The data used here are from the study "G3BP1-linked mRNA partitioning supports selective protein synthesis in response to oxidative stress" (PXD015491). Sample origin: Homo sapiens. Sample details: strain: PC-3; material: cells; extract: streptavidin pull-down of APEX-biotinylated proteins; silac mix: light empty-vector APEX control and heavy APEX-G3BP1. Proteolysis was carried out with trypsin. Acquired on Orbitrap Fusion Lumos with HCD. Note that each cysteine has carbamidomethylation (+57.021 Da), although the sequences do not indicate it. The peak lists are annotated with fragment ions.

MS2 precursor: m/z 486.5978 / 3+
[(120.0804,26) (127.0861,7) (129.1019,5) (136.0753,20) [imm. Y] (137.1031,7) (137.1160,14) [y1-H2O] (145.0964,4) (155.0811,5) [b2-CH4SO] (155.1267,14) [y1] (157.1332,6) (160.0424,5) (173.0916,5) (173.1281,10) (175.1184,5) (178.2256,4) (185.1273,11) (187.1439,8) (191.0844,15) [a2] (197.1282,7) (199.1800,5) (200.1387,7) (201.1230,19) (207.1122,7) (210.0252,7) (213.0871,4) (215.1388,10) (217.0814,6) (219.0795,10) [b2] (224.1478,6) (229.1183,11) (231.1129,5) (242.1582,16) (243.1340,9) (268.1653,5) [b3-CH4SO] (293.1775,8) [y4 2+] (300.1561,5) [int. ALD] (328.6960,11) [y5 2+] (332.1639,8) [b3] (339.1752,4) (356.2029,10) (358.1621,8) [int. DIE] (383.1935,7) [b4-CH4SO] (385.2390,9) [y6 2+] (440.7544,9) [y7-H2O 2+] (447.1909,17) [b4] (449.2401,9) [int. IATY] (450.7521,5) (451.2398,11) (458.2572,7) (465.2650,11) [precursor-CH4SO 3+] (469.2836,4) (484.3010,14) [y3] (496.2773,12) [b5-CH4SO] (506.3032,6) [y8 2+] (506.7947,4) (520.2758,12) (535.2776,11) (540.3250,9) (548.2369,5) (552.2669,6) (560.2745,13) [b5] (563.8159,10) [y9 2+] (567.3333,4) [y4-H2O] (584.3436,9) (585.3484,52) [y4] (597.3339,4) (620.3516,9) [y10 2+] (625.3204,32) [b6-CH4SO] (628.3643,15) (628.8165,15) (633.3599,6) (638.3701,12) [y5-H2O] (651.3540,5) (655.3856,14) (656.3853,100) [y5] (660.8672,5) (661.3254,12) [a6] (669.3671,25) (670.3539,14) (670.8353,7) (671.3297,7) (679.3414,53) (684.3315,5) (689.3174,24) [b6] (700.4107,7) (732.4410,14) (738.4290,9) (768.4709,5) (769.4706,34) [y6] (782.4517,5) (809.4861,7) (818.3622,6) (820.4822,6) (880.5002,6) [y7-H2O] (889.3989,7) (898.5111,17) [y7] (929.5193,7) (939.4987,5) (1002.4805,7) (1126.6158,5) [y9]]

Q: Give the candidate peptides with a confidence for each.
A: M(ox)ALDIEIATYR(+10)K(+8)
Reliability: 0.99

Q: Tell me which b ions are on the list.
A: b2, b3, b4, b5 and b6.

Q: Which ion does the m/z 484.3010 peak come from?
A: At m/z 484.3010: y3, corresponding to the last 3 residues (YRK), charge 1+.

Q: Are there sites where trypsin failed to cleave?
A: None.

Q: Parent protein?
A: Vimentin (VIM, P08670), residues 391 to 402; number of other genes with the same peptide: 1.